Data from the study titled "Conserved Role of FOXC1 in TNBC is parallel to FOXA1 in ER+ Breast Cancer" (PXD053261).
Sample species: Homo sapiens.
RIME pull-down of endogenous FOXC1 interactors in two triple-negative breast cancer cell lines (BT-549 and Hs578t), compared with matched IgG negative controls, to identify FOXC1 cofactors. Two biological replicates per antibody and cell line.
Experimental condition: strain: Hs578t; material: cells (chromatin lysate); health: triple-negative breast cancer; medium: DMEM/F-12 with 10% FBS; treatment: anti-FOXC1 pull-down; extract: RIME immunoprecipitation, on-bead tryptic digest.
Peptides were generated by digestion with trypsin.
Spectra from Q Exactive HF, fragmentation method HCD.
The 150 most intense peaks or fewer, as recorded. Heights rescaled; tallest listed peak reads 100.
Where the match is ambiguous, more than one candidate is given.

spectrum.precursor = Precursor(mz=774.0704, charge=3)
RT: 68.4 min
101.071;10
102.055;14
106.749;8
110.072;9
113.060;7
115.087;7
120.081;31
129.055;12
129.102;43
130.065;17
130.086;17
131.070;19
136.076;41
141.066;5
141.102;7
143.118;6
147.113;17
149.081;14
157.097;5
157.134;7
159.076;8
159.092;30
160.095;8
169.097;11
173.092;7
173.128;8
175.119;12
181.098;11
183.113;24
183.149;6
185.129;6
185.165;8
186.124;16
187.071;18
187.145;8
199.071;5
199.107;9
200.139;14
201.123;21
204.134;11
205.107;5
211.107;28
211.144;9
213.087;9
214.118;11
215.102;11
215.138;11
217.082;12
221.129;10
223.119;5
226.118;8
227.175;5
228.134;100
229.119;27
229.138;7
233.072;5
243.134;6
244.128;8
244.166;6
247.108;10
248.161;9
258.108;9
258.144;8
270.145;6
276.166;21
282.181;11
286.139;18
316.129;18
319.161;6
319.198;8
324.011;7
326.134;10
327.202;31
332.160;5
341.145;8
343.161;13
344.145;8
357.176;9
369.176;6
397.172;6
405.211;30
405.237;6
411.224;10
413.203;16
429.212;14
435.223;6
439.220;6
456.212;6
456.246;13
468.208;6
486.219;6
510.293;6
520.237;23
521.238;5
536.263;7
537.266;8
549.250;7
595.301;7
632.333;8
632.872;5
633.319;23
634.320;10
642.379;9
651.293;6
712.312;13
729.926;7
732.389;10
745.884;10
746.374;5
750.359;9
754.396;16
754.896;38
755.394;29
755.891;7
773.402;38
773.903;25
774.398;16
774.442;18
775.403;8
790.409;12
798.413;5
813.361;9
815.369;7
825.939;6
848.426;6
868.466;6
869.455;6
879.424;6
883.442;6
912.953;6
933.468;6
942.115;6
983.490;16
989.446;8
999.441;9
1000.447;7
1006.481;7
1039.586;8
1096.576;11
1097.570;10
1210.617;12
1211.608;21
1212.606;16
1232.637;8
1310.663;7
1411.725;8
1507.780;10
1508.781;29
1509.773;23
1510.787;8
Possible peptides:
* LNVEVDAAPTVDLNHVLN(deam)ETR, probability 0.99
Molecular formula: C99H162N28O36 | Mass error: +8.1 ppm | Share of listed intensity explained: 39% | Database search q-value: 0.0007 | Order not fixed by the main ion series: L1-N2, D6-A7
Ions assigned: 102.055 [imm E]; 110.072 [imm H]; 175.119 [y1]; 200.139 [a2]; 211.107 [b2-NH3]; 228.134 [b2]; 229.138 [b2 M+1]; 258.108 [int(DAA)]; 270.145 [int(APT)]; 276.166 [y2]; 286.139 [int(VDA)]; 326.134 [int(EVD-H2O)]; 327.202 [b3]; 343.161 [int(NVE)]; 344.145 [int(EVD)]; 357.176 [int(VDAA)]; 405.211 [y3]; 413.203 [int(PTVD)]; 435.223 [y7++]; 439.220 [b4-NH3]; 456.246 [b4]; 520.237 [y4]; 521.238 [y4 M+1]; 633.319 [y5]; 634.320 [y5 M+1]; 732.389 [y6]; 745.884 [y13-H2O++]; 746.374 [y13-NH3++]; 754.896 [y13++]; 755.394 [y13++ M+1]; 755.891 [y13++ M+2]; 790.409 [y14++]; 869.455 [y7]; 883.442 [y16++]; 983.490 [y8]; 1096.576 [y9]; 1097.570 [y9 M+1]; 1211.608 [y10]; 1212.606 [y10 M+1]; 1310.663 [y11]; 1411.725 [y12]; 1508.781 [y13]; 1509.773 [y13 M+1]; 1510.787 [y13 M+2]